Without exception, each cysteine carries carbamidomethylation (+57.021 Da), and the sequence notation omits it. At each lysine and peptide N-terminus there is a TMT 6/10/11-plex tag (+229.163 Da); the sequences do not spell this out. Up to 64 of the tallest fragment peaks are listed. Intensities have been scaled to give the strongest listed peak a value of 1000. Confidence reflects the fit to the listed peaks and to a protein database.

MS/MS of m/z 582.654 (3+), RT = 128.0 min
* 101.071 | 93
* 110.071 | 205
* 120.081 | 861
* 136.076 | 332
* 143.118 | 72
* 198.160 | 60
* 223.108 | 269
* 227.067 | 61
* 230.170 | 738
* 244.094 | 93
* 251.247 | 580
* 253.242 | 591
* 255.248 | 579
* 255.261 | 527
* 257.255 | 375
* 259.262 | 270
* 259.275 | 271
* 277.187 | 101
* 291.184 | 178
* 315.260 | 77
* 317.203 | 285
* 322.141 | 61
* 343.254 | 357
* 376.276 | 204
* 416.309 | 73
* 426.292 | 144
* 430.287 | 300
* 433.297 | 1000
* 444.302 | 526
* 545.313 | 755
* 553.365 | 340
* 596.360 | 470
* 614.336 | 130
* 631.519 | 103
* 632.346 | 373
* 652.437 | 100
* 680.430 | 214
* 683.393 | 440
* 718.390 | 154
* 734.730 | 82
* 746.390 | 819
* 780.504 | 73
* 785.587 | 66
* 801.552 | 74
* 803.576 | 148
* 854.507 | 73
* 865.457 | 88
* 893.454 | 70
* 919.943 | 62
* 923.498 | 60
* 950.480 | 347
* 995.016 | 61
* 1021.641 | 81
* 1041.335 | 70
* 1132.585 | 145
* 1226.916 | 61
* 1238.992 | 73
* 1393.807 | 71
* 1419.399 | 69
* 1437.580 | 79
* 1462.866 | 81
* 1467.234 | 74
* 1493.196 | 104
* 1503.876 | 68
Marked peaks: 376.28 = y1, 433.30 = y2, 596.36 = y3, 683.39 = y4, 317.20 = b1, 430.29 = b2, 545.31 = b3, 632.35 = b4, 746.39 = b5, 893.45 = b6, 950.48 = b7, 614.34 = b4-H2O, 1132.59 = b9-H2O, 718.39 = a5, 865.46 = a6, 120.08 = imm(F), 136.08 = imm(Y), 230.17 = intact tag
Likeliest peptide: SIN[+0.9840]SNFGLSYGK (99%)
Modified residues: deamidation on N3; Molecular formula: C73[13C]8H126N16[15N]2O24; Monoisotopic mass: 1744.9401 Da; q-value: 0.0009

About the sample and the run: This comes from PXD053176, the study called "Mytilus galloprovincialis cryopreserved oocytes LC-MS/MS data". Sample organism: Mytilus galloprovincialis. Sample conditions: material: oocytes; multiplexed conditions: seawater control, DMSO 1.5 M, ethylene glycol 1.5 M, each cryoprotectant with flash freezing or monitored slow freezing; fraction: 6. Proteins were subjected to digestion with trypsin. Instrument: LTQ Orbitrap Elite.